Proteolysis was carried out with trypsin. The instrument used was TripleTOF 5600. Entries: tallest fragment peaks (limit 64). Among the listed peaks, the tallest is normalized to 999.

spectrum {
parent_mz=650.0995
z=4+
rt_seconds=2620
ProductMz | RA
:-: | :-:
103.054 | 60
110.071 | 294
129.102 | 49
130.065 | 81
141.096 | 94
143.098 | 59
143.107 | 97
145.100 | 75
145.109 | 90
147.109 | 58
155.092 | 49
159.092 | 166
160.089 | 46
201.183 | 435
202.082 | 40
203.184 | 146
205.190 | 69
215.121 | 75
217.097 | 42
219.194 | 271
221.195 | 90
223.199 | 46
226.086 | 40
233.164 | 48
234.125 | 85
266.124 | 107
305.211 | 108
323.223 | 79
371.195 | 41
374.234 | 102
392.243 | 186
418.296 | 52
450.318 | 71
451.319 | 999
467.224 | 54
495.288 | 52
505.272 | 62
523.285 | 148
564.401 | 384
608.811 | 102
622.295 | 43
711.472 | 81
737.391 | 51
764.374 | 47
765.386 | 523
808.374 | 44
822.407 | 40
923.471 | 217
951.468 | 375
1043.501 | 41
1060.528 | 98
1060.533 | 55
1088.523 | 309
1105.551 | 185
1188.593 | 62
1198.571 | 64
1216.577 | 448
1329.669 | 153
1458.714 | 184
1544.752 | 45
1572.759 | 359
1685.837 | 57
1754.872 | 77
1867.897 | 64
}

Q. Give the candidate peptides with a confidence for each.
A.
1. (+304.21)-SMQNWHQLENLSNFIK(+304.21): 0.99

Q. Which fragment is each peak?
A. 451.319 y1, 564.401 y2, 711.472 y3, 392.243 b1, 523.285 b2, 765.386 b4, 951.468 b5, 1088.523 b6, 1216.577 b7, 1329.669 b8, 1458.714 b9, 1572.759 b10, 1685.837 b11, 505.272 b2-H2O, 1198.571 b7-H2O, 1754.872 b12-H2O, 495.288 a2, 737.391 a4, 923.471 a5, 1060.533 a6, 1188.593 a7, 1544.752 a10, 202.082 internal-SN, 266.124 internal-HQ, 371.195 internal-QLE, 110.071 Imm-H, 159.092 Imm-W, 305.211 whole tag